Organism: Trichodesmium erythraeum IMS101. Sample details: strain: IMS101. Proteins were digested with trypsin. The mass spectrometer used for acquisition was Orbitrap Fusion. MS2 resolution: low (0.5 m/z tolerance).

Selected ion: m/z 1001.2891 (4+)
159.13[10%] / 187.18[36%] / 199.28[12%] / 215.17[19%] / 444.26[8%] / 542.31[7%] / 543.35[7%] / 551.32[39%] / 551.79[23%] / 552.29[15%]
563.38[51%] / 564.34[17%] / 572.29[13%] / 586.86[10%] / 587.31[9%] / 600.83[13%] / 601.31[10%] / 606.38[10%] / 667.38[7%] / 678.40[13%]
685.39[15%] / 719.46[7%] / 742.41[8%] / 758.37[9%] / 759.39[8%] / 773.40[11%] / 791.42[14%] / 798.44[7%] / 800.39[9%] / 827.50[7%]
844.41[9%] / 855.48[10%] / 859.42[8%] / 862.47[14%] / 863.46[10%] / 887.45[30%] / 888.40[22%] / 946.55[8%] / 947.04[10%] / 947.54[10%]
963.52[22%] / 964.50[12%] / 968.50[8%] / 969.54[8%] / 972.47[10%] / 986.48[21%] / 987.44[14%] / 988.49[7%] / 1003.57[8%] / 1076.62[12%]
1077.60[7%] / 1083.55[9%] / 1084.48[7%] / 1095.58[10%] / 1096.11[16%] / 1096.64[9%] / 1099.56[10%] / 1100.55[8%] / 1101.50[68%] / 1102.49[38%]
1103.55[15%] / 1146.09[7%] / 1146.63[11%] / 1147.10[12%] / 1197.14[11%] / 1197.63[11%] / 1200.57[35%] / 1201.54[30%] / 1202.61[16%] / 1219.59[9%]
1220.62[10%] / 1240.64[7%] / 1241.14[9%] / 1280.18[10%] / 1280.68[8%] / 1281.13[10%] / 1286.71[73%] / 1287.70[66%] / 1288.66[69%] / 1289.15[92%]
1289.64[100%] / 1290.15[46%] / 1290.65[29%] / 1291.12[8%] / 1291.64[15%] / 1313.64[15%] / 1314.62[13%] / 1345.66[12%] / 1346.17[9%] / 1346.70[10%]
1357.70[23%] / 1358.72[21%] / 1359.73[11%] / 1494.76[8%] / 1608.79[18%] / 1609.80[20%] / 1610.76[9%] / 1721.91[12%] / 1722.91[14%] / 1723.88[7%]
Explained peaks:
* 159.13 = imm. W
* 187.18 = a2
* 215.17 = b2
* 444.26 = y4-H2O
* 551.32 = b9++
* 563.38 = y5
* 564.34 = y5 isotope
* 600.83 = b10++
* 678.40 = y6
* 773.40 = b6
* 791.42 = y7
* 798.44 = y24+++
* 844.41 = b7
* 859.42 = y26+++
* 862.47 = y8
* 863.46 = y8 isotope
* 963.52 = y9
* 964.50 = y9 isotope
* 972.47 = b8
* 1076.62 = y10
* 1077.60 = y10 isotope
* 1083.55 = b9-H2O
* 1095.58 = y22++
* 1101.50 = b9
* 1102.49 = b9 isotope
* 1146.63 = y23++
* 1197.14 = y24++
* 1197.63 = b22++
* 1200.57 = b10
* 1201.54 = b10 isotope
* 1240.64 = y25++
* 1286.71 = y12
* 1287.70 = y12 isotope
* 1289.15 = y26++
* 1313.64 = b11
* 1314.62 = b11 isotope
* 1345.66 = y27++
* 1357.70 = y13
* 1494.76 = y14
* 1608.79 = y16
* 1609.80 = y16 isotope
* 1721.91 = y17
* 1722.91 = y17 isotope
Peptide call: TIWDKEAQEVILPSTTGQLGILGGHAPLLTALDTGVMR
Posterior probability: 99%
Chemical formula: C178H293N47O55S; Mass error: -0.6 ppm; Bond coverage: 23 of 37; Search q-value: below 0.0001; Measured neutral mass: 4001.127 Da